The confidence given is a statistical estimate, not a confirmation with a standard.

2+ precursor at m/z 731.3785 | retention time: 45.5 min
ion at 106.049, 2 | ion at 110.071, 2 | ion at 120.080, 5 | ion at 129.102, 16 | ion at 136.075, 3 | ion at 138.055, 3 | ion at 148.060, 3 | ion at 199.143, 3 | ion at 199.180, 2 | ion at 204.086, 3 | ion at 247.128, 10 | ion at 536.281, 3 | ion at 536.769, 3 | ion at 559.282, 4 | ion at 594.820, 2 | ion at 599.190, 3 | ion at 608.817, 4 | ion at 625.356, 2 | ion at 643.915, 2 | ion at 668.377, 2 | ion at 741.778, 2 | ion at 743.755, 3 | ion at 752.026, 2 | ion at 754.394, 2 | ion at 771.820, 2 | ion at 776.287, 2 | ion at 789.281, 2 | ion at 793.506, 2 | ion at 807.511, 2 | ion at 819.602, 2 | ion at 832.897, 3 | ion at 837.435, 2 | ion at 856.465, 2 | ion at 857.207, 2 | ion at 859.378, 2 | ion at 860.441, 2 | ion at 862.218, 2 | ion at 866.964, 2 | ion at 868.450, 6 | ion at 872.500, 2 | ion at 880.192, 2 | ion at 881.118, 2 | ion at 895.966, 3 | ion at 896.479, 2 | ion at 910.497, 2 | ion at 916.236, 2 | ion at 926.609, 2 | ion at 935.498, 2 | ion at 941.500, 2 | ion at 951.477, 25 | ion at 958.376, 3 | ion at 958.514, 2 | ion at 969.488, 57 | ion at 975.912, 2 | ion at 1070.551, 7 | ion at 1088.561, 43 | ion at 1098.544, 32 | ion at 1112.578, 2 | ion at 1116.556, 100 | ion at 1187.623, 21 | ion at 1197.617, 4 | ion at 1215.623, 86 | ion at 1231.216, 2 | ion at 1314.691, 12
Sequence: AIRHFENTFVVE, 99%
Modified residues: none; Chemical formula: C67H100N18O19; Theoretical neutral mass: 1460.7412 Da; Precursor mass error: +0.8 ppm; Backbone bonds with an ion: 6 of 11; Species: Bos taurus; Order taken from the database: A1-F5, N7-T8
Peaks accounted for: 148.060 y1, 247.128 y2, 625.356 b5, 754.394 b6, 969.488 b8, 1116.556 b9, 1215.623 b10, 1314.691 b11, 951.477 b8-H2O, 1098.544 b9-H2O, 1197.617 b10-H2O, 1088.561 a9, 1187.623 a10, 199.143 internal VV, 110.071 imm(H), 120.080 imm(F)

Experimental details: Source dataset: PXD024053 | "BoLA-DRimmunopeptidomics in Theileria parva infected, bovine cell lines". Organism: Bos taurus. Protease digestion: not performed.